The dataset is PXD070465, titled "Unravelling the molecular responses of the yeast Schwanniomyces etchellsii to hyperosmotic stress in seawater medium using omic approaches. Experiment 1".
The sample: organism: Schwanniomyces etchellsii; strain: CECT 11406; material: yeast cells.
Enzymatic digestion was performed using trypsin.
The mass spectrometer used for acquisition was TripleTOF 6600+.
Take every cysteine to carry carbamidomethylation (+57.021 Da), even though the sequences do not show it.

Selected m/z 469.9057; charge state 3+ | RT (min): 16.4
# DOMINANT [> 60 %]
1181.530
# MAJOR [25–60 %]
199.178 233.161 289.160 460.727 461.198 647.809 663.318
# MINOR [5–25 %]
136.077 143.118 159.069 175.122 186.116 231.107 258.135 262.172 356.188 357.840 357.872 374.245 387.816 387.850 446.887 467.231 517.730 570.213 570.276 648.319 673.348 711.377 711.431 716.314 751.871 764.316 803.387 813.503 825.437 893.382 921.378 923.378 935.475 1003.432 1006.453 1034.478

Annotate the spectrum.
175.12	y1 +R
289.16	y2 +N
921.38	y7
461.20	y7^2
1034.48	y8 +L
517.73	y8^2
1181.53	y9 +F
647.81	y10^2 +I
374.25	b3 +IIF
258.14	y4-NH3^2
199.18	a2

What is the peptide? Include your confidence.
IIFLCNDKDNR, probability 0.99

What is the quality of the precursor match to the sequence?
m/z calculated: 469.9065. Resulting error: -1.7 ppm.

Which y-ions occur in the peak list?
y1, y2, y7, y8, y9 and y10.

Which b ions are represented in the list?
b3.

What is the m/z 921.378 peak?
It is y7 at m/z 921.378: the last 7 residues (CNDKDNR), charge 1+.